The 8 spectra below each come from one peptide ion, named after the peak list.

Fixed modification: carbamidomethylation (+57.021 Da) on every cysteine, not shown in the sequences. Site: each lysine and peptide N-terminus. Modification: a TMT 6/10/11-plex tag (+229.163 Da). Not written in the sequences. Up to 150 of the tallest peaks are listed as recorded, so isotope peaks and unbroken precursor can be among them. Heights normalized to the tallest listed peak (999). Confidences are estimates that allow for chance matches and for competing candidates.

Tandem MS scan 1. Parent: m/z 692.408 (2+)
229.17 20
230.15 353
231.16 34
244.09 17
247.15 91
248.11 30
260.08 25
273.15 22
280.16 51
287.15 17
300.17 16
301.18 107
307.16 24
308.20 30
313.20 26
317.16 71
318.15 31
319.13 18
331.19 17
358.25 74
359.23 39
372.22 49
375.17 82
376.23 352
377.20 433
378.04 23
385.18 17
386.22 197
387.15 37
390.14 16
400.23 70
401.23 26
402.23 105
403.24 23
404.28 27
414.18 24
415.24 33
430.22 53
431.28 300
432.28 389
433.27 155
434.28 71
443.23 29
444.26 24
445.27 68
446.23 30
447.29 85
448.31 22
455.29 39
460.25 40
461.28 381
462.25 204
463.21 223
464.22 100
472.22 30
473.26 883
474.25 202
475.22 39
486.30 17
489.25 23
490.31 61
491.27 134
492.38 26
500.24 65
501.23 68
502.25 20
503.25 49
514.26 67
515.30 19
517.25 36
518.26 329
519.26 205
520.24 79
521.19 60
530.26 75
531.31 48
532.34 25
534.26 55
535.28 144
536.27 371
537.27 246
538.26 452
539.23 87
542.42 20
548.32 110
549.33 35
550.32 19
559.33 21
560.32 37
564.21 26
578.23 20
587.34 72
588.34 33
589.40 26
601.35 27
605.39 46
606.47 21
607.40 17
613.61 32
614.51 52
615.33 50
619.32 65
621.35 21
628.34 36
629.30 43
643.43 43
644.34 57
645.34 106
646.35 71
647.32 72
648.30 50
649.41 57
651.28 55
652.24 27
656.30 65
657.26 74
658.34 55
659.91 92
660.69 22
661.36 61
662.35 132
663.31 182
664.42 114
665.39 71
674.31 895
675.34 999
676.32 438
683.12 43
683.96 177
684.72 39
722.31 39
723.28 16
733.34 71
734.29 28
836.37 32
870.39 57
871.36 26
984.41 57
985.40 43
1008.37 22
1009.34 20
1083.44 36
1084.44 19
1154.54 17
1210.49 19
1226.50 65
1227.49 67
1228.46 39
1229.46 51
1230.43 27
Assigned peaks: {"376.23": "y1", "447.29": "y2", "548.32": "y3", "662.35": "y4", "301.18": "b1", "400.23": "b2", "514.26": "b3", "836.37": "b6", "644.34": "y4-H2O", "645.34": "y4-NH3", "273.15": "a1", "372.22": "a2", "401.23": "b2 13C", "448.31": "y2 13C", "515.30": "b3 13C", "549.33": "y3 13C"}
Best match: AVNHANTAK 0.90
Share of listed intensity explained: 9% | Protein's organism: Bos taurus | Neutral mass: 1382.801 Da

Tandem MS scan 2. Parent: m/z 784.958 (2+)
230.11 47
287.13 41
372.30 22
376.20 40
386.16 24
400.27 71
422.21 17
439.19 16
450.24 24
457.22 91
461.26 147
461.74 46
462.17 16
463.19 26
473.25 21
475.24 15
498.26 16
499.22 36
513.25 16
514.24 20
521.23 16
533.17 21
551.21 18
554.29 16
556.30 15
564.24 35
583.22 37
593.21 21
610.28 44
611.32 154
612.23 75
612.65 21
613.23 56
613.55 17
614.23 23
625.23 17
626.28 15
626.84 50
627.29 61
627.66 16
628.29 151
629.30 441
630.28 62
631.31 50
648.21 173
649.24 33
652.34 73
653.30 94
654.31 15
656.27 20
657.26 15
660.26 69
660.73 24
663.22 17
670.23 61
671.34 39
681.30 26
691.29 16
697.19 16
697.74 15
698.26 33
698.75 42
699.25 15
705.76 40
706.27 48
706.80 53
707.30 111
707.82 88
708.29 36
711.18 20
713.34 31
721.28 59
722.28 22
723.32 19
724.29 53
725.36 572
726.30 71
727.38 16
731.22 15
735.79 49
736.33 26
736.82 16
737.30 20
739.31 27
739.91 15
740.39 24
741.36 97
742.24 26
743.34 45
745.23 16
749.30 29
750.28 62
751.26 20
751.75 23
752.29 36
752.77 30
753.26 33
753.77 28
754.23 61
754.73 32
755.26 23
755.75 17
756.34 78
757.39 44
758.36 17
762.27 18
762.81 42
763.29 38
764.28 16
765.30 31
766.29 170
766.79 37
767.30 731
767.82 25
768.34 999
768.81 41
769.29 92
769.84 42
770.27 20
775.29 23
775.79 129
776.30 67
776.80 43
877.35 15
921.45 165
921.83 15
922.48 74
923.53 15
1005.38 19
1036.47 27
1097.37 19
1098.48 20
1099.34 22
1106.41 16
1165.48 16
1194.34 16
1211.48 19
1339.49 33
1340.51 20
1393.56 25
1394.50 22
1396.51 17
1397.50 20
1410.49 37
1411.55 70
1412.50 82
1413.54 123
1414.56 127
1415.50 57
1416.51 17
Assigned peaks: {"463.19": "y2", "564.24": "y3", "921.45": "y4", "461.26": "y4²⁺", "533.17": "b3", "648.21": "b4", "386.16": "b2-H2O", "775.79": "parent-H2O²⁺", "649.24": "b4 13C"}
Best match: SSEDKTSK 0.90
Share of listed intensity explained: 9% | Protein's organism: Homo sapiens | Neutral mass: 1567.901 Da

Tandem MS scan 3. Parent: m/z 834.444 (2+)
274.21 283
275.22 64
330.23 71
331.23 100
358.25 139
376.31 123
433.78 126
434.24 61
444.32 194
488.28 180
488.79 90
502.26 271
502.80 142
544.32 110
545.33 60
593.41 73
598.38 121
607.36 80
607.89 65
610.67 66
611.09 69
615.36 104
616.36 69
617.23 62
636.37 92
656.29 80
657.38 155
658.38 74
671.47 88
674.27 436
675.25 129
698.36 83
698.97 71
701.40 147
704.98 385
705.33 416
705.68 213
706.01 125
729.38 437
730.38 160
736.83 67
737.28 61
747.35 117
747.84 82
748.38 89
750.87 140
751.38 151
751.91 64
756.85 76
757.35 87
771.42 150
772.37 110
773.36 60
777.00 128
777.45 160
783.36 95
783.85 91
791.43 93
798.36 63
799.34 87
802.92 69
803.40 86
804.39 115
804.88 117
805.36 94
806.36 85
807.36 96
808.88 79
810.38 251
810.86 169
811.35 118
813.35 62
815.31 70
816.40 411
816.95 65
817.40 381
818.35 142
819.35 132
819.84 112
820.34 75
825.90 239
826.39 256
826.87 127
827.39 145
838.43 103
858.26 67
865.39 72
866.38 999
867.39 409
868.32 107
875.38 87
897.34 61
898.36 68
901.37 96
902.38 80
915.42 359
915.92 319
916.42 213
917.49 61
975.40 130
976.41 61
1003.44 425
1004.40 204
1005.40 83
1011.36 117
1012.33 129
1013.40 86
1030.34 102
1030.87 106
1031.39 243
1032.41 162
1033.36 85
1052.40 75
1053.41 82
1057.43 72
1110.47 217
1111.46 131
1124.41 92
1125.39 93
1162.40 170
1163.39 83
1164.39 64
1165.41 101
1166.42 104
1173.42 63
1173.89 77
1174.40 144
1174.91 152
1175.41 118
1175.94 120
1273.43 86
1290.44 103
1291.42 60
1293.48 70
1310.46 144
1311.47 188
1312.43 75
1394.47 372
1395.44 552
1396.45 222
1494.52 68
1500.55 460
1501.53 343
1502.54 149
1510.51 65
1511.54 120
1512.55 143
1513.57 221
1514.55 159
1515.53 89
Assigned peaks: {"274.21": "y2", "810.38": "y7", "1011.36": "y9", "1124.41": "y10", "1310.46": "y11", "358.25": "b1", "544.32": "b2", "657.38": "b3", "771.42": "b4", "858.26": "b5", "915.42": "b6", "1052.40": "b7", "1394.47": "b10", "898.36": "b6-NH3", "330.23": "a1", "658.38": "b3 13C"}
Best match: QWLNSGHINDVR 0.90
Share of listed intensity explained: 12% | Neutral mass: 1666.873 Da

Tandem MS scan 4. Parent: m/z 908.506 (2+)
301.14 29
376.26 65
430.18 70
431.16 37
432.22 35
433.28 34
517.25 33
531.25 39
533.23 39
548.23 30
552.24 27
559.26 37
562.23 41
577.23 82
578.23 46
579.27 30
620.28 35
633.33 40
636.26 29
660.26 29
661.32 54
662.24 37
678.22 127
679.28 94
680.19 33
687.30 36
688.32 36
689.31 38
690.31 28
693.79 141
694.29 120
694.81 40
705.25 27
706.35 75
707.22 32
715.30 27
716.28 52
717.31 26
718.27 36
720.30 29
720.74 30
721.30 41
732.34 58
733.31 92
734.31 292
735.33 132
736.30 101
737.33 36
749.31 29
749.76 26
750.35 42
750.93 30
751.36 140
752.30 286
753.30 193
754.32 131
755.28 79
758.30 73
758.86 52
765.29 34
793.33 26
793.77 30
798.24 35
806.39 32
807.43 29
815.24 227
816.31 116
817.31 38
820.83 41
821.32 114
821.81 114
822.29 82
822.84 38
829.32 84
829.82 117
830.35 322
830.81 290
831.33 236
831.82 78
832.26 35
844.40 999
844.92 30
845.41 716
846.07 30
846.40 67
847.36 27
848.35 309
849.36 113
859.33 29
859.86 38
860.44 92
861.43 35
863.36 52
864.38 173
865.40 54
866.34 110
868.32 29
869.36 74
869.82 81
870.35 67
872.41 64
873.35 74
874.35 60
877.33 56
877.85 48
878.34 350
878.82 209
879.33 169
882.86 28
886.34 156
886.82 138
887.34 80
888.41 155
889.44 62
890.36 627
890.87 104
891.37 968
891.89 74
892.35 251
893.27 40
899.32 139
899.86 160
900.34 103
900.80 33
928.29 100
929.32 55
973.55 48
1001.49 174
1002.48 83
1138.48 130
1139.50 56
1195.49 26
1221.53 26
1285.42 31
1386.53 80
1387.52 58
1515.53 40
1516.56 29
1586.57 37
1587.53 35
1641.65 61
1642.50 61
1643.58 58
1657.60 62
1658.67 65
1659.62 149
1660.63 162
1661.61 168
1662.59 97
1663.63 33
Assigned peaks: {"376.26": "y4", "577.23": "y6", "678.22": "y7", "815.24": "y8", "928.29": "y9", "1386.53": "y11", "693.79": "y11²⁺", "301.14": "b1", "430.18": "b2", "531.25": "b3", "888.41": "b4", "1001.49": "b5", "1138.48": "b6", "1641.65": "b12", "821.32": "b12²⁺", "660.26": "y7-H2O", "798.24": "y8-NH3", "1221.53": "b7-H2O", "860.44": "a4", "973.55": "a5", "899.32": "parent-H2O²⁺", "816.31": "y8 13C", "889.44": "b4 13C", "929.32": "y9 13C", "1002.48": "b5 13C", "1139.50": "b6 13C", "1387.52": "y11 13C", "1642.50": "b12 13C"}
Best match: AETKLHTSNSGGR 0.90
Share of listed intensity explained: 16% | Protein's organism: Homo sapiens | Neutral mass: 1814.997 Da

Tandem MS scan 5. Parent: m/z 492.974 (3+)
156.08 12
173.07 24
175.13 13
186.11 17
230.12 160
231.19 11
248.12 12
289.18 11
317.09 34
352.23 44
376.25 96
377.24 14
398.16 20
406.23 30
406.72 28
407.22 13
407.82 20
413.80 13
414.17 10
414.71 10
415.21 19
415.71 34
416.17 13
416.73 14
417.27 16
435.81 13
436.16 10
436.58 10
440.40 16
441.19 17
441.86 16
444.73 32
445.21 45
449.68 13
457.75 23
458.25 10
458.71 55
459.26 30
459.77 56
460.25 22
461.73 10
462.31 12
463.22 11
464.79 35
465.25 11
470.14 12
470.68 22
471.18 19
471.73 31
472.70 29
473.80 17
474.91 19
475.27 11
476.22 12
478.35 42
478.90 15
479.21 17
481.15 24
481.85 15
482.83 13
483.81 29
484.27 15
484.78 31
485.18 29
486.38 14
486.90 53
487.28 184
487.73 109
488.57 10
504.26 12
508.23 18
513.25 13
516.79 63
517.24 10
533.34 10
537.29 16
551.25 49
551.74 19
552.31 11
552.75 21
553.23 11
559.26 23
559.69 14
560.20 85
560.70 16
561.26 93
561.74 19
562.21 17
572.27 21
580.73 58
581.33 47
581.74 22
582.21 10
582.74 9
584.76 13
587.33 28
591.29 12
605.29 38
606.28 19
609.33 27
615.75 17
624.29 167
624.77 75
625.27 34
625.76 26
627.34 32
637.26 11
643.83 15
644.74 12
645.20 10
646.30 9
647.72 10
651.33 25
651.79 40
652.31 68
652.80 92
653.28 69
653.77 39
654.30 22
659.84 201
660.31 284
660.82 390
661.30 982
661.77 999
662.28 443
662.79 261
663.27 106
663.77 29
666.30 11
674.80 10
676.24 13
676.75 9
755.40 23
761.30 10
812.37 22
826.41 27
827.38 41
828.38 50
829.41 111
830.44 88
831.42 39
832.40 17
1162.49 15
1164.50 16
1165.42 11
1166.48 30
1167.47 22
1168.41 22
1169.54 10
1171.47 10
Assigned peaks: {"376.25": "y1", "561.26": "y3", "459.77": "y4²⁺", "516.79": "y5²⁺", "317.09": "b1", "445.21": "b2", "559.26": "b3", "487.73": "b5²⁺", "377.24": "y1 13C"}
Best match: SQNKGQK 0.90
Share of listed intensity explained: 7% | Protein's organism: Homo sapiens | Neutral mass: 1475.900 Da

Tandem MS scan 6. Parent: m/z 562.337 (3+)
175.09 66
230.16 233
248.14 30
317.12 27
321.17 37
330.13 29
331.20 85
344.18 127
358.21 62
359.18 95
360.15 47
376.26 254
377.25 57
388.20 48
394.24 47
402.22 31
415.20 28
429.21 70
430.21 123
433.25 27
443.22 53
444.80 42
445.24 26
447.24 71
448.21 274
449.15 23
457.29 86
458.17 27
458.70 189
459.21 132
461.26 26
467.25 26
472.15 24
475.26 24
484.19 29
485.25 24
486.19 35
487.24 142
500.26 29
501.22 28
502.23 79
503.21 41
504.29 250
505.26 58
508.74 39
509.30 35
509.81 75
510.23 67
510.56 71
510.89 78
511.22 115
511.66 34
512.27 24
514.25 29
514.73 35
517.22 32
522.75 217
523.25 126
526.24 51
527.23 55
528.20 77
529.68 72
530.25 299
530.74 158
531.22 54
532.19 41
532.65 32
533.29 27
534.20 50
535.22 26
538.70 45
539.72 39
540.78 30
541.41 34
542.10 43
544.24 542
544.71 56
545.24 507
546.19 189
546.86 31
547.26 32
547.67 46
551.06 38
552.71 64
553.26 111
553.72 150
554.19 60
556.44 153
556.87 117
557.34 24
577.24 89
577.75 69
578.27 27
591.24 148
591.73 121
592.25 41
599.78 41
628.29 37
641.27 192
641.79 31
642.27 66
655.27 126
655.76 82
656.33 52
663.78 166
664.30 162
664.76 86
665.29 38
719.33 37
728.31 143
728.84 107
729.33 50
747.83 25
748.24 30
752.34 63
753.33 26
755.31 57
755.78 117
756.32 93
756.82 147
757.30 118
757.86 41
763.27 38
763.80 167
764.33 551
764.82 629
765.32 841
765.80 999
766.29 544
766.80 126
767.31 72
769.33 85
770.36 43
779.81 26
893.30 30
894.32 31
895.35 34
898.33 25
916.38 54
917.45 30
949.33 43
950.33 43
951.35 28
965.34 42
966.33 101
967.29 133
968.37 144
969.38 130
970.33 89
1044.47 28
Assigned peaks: {"376.26": "y1", "504.29": "y2", "641.27": "y3", "769.33": "y4", "663.78": "y7²⁺", "359.18": "b1", "430.21": "b2", "458.70": "b4²⁺", "522.75": "b5²⁺", "591.24": "b6²⁺", "487.24": "y2-NH3", "331.20": "a1", "556.44": "parent-H2O³⁺", "377.25": "y1 13C", "505.26": "y2 13C", "770.36": "y4 13C"}
Best match: EAKEQHQK 0.90
Share of listed intensity explained: 15% | Protein's organism: Homo sapiens | Neutral mass: 1683.989 Da

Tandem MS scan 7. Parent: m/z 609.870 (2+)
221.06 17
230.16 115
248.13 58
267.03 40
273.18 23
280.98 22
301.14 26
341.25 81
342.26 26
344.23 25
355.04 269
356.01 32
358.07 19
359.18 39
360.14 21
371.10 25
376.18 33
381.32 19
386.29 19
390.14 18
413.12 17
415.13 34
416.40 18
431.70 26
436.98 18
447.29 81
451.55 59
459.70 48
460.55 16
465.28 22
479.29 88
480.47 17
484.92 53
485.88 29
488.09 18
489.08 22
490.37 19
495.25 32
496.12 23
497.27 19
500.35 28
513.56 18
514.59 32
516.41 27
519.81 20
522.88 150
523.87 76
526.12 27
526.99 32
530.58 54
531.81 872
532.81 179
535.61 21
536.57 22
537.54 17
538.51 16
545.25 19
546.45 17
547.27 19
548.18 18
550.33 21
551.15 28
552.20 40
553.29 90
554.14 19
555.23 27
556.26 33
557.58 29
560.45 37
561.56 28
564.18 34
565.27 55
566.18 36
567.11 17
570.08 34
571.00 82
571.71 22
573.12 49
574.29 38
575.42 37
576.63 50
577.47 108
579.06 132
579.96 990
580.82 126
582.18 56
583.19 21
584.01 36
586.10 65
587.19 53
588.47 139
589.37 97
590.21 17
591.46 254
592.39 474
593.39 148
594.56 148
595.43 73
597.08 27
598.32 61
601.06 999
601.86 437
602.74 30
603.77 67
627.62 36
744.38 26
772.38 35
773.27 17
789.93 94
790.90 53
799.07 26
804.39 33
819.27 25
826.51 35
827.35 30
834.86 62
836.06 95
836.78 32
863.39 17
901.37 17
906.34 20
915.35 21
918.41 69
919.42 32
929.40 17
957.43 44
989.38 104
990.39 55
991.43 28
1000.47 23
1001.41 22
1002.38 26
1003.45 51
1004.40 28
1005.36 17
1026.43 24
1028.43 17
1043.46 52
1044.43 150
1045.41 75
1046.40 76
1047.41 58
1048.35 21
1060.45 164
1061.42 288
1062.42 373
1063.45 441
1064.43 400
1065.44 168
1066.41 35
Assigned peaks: {"447.29": "y4", "804.39": "y5", "301.14": "b1", "479.29": "b5²⁺", "1044.43": "b6", "522.88": "b6²⁺", "273.18": "a1", "601.06": "parent-H2O²⁺", "1045.41": "b6 13C"}
Best match: ANKGQSR 0.90
Share of listed intensity explained: 13% | Neutral mass: 1217.725 Da

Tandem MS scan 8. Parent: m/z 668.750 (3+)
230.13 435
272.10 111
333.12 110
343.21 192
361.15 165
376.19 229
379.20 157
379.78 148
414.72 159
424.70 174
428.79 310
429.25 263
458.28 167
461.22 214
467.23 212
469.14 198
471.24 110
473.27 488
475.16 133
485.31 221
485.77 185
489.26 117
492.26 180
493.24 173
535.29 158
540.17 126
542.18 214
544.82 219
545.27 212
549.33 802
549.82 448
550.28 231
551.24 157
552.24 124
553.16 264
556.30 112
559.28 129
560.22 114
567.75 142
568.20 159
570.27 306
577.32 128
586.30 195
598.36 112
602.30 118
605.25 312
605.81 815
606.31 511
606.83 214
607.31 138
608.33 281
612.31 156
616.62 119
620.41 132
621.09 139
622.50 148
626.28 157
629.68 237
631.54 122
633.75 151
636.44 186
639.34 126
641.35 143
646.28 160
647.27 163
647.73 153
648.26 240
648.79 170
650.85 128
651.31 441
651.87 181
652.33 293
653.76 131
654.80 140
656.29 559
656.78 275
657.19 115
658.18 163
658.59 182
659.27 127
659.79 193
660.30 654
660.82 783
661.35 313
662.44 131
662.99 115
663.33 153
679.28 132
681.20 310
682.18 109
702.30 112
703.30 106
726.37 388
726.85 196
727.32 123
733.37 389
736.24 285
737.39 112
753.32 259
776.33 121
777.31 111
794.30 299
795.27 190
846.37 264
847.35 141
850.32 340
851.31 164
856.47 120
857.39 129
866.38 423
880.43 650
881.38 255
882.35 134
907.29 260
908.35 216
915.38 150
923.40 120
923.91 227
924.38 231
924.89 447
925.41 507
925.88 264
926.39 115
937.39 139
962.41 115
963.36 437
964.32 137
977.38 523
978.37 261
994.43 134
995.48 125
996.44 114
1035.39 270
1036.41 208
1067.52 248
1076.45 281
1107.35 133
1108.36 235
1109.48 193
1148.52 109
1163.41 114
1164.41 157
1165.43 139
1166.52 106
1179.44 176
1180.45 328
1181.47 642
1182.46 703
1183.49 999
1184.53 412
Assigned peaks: {"553.16": "y4", "794.30": "y6", "1148.52": "y9", "856.47": "b4", "428.79": "b4²⁺", "549.33": "b6²⁺", "605.81": "b7²⁺", "726.37": "b9²⁺", "681.20": "y5 or y11²⁺", "795.27": "y6 13C"}
Best match: KGLVLQLIQSYQR 0.90
Share of listed intensity explained: 10% | Neutral mass: 2003.228 Da

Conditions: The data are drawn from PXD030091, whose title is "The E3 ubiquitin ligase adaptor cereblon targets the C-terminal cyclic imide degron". Species listed for the study: Homo sapiens and Bos taurus. Experimental condition: strain: MM.1S; material: cells. Proteolysis: trypsin. MS/MS on Orbitrap Fusion Lumos, fragmentation by CID. The fragment scans are low resolution (about ±0.5 m/z).